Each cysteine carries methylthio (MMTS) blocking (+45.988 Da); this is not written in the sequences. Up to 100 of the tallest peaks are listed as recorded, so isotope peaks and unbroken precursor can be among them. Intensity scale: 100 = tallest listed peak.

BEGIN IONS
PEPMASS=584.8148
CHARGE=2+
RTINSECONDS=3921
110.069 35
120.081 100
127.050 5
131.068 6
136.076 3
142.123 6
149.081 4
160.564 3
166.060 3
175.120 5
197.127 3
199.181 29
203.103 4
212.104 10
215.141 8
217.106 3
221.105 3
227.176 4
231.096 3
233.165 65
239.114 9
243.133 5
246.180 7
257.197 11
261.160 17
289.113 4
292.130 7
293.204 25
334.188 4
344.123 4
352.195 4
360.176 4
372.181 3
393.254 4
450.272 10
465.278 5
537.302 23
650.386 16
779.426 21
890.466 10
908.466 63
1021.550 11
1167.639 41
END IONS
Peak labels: 246.180 = y2 | 393.254 = y3 | 450.272 = y4 | 537.302 = y5 | 650.386 = y6 | 779.426 = y7 | 908.466 = y8 | 1021.550 = y9 | 261.160 = b2 | 890.466 = y8-18 | 233.165 = a2 | 215.141 = int LE-28 | 243.133 = int LE | 292.130 = int SGF | 120.081 = imm(F)
ID: FLEELSGFVK 99%
Mods: none; Elemental formula: C56H85N11O16; Share of listed intensity explained: 60%; Backbone bonds with an ion: 8 of 9; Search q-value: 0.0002; Protein: Complement component 1 Q subcomponent-binding protein, mitochondrial (C1qbp, A0AAD8CWK6); Protein positions: 280-289; Neutral mass: 1167.615 Da

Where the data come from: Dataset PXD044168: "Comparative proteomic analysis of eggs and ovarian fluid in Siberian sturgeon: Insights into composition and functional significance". The sample was obtained from Acipenser baerii. The sample was digested using trypsin. Instrument | Orbitrap Exploris 480.